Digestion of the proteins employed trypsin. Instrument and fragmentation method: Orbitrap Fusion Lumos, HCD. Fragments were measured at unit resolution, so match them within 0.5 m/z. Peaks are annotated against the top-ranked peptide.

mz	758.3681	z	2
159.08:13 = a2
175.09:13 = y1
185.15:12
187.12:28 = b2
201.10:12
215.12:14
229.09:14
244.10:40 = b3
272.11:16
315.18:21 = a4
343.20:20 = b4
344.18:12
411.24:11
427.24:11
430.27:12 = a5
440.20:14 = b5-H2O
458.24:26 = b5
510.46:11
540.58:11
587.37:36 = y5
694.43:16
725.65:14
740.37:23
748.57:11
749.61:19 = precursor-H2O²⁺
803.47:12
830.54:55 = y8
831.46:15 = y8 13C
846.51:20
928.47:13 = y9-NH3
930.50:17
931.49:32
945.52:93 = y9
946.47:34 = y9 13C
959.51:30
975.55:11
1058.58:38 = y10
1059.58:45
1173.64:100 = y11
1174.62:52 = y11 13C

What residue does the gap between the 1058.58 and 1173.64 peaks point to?
It works out to 115.06, which fits aspartate (D) (residue mass 115.03).

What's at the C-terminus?
That is arginine (R).

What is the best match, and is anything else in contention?
DAGVDIDAGDALVER
Posterior probability: 99%

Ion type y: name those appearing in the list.
y1, y5, y8, y9, y10 and y11.